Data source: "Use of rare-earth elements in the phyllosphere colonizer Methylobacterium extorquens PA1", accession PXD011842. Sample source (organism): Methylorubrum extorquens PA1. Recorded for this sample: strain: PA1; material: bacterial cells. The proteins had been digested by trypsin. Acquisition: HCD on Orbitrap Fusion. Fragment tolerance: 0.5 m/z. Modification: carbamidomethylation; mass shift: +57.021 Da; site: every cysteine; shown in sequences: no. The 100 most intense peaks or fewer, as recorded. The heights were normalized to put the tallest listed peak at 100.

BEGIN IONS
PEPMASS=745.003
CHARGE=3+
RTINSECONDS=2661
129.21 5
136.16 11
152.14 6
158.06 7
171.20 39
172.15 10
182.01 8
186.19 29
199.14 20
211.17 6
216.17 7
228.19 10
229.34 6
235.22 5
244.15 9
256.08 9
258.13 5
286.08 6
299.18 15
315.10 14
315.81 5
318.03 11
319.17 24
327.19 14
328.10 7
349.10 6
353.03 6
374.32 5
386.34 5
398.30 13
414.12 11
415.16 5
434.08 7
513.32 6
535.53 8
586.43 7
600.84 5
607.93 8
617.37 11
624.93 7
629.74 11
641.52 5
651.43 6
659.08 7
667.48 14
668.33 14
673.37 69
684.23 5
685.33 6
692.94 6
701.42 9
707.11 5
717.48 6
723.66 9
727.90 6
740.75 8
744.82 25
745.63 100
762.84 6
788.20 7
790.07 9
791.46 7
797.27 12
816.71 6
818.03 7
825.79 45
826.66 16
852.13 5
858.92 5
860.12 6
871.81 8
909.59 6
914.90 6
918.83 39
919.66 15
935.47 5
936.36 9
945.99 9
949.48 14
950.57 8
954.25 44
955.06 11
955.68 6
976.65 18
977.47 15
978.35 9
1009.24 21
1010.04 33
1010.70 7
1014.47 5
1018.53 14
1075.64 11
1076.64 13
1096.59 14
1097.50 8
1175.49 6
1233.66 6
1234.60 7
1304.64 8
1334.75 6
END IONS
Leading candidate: VVQAWGEETHFGNQDTDGSR (very strong, 99%)
PTMs: none
Calculated mass: 2231.9832 Da
Bond coverage: 10 of 19
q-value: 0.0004
Residues whose order the peaks leave open: E7-T9, G12-T16, G18-R20
Fragment annotation:
825.79  y15^2
954.25  y17^2
171.20  a2
918.83  y16^2
319.17  y3
199.14  b2
299.18  a3
1096.59  y10
949.48  y9
327.19  b3
398.30  b4
617.37  y11^2
244.15  y2-18
1097.50  y10 13C
950.57  y9 13C
158.06  y1-17
434.08  y4
1233.66  y11
641.52  b6